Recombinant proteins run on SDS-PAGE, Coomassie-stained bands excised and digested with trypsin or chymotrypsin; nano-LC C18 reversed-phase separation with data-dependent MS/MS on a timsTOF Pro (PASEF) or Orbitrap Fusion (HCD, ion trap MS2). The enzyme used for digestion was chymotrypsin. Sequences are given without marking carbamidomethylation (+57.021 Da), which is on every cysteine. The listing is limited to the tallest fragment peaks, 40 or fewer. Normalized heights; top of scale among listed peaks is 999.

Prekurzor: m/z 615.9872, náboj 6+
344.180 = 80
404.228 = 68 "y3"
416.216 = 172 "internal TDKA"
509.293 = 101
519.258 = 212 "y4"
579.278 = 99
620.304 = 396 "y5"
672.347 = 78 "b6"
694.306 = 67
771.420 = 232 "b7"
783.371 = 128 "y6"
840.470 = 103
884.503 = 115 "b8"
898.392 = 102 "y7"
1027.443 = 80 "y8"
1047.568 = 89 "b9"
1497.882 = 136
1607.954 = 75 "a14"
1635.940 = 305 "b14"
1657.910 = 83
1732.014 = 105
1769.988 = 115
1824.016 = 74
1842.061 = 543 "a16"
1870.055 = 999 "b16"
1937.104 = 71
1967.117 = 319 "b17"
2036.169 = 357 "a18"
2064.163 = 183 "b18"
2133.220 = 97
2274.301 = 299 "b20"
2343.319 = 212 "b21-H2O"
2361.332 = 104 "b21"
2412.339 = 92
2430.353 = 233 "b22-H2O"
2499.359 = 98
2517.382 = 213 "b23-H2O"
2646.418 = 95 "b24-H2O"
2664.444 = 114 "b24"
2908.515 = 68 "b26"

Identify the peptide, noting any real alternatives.
VIGRDMVIYPKLIHPHPPPISSSEEDYTDKAW
Reliability: near certain, 99%

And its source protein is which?
Serine/threonine-protein phosphatase BSU1 (BSU1, Q9LR78), residues 743 to 774; number of other genes with the same peptide: 2.

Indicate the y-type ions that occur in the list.
y3, y4, y5, y6, y7 and y8.